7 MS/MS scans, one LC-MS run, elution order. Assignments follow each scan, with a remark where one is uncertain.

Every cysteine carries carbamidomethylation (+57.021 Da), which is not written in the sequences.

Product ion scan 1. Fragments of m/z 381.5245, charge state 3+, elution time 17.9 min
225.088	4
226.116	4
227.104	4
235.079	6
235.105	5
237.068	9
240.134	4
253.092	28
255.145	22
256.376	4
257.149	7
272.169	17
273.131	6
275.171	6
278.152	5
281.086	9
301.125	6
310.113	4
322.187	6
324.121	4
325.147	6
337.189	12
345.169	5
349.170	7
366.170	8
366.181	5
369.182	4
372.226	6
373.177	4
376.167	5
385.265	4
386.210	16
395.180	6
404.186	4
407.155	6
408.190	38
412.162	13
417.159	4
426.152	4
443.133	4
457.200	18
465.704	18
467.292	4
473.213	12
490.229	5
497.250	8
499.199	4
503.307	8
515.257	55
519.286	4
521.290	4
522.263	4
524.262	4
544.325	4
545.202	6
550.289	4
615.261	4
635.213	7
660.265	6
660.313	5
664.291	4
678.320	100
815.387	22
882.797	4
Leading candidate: DLVHGNVCTK
Confidence in the match: strong, 90%
Mods: only the fixed ones
Peak labels: [(408.190, "y3"), (678.320, "y6"), (815.387, "y7"), (522.263, "b5"), (490.229, "y4-17"), (660.313, "y6-18")]

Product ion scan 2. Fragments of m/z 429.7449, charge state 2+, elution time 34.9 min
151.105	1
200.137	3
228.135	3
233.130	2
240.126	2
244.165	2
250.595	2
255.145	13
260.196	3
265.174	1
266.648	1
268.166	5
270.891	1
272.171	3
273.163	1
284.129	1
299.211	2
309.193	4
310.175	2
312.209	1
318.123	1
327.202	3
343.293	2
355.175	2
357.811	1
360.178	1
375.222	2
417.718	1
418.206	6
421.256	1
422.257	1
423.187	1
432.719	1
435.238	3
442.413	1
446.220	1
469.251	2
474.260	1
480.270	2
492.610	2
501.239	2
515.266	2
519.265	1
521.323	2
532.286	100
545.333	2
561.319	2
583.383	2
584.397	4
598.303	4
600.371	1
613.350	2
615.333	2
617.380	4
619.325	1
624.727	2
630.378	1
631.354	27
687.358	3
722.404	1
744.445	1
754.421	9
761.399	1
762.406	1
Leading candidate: NLVM(+15.99)PLR
Confidence in the match: moderate, 65%
Also possible: NLVPM(+15.99)LR - very weak, 5%
Peak labels, assuming the first: [(532.286, "y4"), (266.648, "y4^2"), (631.354, "y5"), (744.445, "y6"), (228.135, "b2"), (327.202, "b3"), (515.266, "y4-17"), (309.193, "b3-18"), (310.175, "b3-17"), (200.137, "a2"), (299.211, "a3")]

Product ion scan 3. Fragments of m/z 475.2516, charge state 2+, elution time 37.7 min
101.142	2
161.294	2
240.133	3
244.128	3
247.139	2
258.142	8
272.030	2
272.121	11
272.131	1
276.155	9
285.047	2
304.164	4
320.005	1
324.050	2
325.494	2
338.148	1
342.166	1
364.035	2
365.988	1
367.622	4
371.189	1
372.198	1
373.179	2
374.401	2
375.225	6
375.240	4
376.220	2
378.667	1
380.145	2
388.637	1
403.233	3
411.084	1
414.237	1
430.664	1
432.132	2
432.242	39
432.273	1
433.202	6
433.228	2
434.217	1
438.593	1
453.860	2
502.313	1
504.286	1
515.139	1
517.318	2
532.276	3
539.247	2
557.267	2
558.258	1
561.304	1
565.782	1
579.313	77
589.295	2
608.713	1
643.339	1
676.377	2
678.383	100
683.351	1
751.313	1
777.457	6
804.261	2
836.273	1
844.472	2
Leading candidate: DGVVFGVEK
Confidence in the match: very strong, 99%
Mods: none
Peak labels: [(276.155, "y2"), (375.225, "y3"), (432.242, "y4"), (579.313, "y5"), (678.383, "y6"), (777.457, "y7"), (272.121, "b3"), (371.189, "b4"), (258.142, "y2-18"), (414.237, "y4-18"), (561.304, "y5-18"), (557.267, "b6-18"), (244.128, "a3"), (304.164, "int. VFG"), (403.233, "int. GVVF")]

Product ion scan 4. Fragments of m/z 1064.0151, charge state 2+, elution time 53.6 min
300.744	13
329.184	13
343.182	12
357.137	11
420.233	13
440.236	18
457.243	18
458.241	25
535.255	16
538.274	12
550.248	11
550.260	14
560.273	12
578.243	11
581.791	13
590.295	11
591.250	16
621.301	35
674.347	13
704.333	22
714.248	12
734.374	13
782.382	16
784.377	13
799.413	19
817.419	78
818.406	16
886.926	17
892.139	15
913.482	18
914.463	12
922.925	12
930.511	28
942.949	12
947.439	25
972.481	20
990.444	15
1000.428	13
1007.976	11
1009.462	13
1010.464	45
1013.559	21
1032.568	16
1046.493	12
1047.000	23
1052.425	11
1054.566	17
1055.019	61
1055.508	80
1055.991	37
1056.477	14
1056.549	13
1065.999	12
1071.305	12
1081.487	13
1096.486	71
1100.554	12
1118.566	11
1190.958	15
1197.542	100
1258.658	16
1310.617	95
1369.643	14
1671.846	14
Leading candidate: AYVDTTDSRTSLTIENANR
Confidence in the match: weak, 60%
Peak labels: [(817.419, "y7"), (930.511, "y8"), (1118.566, "y10"), (550.248, "b5"), (1009.462, "b9"), (1197.542, "b11"), (1310.617, "b12"), (799.413, "y7-18"), (913.482, "y8-17"), (1100.554, "y10-18"), (818.406, "b15-18^2"), (1055.019, "p-18^2"), (1055.508, "p-17^2")]

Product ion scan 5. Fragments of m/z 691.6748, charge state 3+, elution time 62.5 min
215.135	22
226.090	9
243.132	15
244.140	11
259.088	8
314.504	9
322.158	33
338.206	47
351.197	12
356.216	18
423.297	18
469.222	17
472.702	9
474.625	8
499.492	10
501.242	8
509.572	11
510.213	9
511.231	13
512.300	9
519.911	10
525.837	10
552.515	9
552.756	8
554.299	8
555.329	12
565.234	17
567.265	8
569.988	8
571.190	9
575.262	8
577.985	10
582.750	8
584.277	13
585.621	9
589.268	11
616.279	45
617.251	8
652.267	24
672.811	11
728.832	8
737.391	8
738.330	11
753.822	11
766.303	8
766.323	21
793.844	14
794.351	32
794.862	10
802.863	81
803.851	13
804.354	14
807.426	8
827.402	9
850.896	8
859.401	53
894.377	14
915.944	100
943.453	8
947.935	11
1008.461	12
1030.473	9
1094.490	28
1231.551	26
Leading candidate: EILLEMIHSIQNSQDM(+15.99)R
Confidence in the match: very strong, 99%
Mods: oxidation on M16
Peak labels: [(322.158, "y2"), (565.234, "y4"), (652.267, "y5"), (766.323, "y6"), (894.377, "y7"), (1094.490, "y9"), (1231.551, "y10"), (616.279, "y10^2"), (672.811, "y11^2"), (738.330, "y12^2"), (802.863, "y13^2"), (859.401, "y14^2"), (915.944, "y15^2"), (243.132, "b2"), (356.216, "b3"), (501.242, "y4-64"), (943.453, "y8-64"), (584.277, "y10-64^2"), (793.844, "y13-18^2"), (794.351, "y13-17^2"), (827.402, "y14-64^2"), (850.896, "y14-17^2"), (338.206, "b3-18"), (215.135, "a2"), (469.222, "int. MIHS"), (511.231, "int. EMIH")]

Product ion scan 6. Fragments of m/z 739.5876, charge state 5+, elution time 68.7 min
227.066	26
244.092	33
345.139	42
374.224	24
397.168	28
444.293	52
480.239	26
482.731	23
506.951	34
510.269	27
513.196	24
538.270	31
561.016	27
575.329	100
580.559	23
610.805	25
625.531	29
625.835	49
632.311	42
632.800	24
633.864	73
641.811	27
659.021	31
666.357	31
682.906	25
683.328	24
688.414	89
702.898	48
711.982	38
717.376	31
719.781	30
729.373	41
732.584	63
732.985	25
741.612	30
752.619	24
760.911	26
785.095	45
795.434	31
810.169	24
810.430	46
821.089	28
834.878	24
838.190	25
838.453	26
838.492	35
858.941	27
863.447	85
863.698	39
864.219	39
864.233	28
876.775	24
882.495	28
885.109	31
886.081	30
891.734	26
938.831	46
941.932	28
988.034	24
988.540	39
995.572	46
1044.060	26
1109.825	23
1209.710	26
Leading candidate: NETLDATHLAEFHQIEGVVADHGLTLGHLMGVLR
Confidence in the match: strong, 90%
Mods: none
Peak labels: [(444.293, "y4"), (575.329, "y5"), (688.414, "y6"), (882.495, "y8"), (995.572, "y9"), (1209.710, "y11"), (633.864, "y12^2"), (506.951, "y14^3"), (795.434, "y15^2"), (1044.060, "y20^2"), (244.092, "b2"), (345.139, "b3"), (227.066, "b2-17")]

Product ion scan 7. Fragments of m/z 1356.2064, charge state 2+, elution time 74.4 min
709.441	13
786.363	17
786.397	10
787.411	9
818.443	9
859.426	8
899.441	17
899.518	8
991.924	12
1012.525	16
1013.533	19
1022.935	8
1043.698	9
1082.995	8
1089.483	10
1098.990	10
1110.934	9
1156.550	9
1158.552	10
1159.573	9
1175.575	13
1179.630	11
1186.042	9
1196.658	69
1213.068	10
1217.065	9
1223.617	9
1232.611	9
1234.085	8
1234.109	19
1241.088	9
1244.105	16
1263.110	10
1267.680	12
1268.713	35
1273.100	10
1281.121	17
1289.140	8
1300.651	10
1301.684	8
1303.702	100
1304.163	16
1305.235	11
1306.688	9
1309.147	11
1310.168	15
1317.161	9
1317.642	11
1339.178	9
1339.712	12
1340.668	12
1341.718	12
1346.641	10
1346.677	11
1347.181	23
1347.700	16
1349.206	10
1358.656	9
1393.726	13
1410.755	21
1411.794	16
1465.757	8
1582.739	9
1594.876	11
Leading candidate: unknown

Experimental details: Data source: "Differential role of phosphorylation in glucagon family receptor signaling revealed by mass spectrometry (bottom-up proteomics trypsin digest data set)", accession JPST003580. Sample from Homo sapiens. Recorded for this sample: strain: FreeStyle 293-F; material: cells; treatment: GIP (1-42); dose: 1 µM; time: 10 min. Digestion was done with trypsin.